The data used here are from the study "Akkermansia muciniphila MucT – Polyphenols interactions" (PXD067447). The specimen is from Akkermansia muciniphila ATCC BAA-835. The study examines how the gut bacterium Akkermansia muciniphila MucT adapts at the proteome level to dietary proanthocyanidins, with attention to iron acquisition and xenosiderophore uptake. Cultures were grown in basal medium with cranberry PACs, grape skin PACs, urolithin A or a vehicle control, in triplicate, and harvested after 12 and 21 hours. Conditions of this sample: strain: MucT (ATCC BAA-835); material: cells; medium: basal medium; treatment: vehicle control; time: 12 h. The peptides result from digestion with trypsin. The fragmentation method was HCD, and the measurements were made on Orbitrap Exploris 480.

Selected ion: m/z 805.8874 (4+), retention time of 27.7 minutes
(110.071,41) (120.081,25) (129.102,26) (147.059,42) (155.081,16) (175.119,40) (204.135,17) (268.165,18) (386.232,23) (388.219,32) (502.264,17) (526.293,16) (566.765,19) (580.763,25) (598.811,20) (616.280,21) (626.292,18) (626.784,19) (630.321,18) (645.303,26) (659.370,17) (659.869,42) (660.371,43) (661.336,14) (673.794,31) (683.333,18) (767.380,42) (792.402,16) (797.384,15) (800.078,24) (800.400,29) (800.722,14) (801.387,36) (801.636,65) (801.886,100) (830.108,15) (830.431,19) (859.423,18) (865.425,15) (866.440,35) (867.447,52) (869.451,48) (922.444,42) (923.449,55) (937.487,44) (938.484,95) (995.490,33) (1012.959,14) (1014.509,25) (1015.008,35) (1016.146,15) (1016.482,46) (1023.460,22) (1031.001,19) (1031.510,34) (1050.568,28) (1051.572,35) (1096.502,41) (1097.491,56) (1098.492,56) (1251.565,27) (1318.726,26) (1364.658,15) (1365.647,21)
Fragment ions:
175.119 → y1
386.232 → y7^2
598.811 → y10^2
869.451 → y15^2
995.490 → y17^2
1031.001 → y18^2
859.423 → y23^3
645.303 → b5
1023.460 → b9
580.763 → b10^2
616.280 → b11^2
673.794 → b12^2
1012.959 → b18^2
1016.146 → b27^3
801.387 → precursor-H2O^4
801.636 → precursor-NH3^4
110.071 → imm(H)
120.081 → imm(F)
801.886 → precursor-NH3^4 13C
1016.482 → b27^3 13C
1031.510 → y18^2 13C
What it could be:
1. IREMDSFSGHADHGELLEYFDRTGGPKR (confidence 90%)
PTMs: none; Molecular formula: C139H210N42O45S; Calculated mass: 3219.5156 Da; Precursor error: +1.5 ppm; Cleavages seen: 9 of 27; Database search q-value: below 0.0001; Protein's organism: Akkermansia muciniphila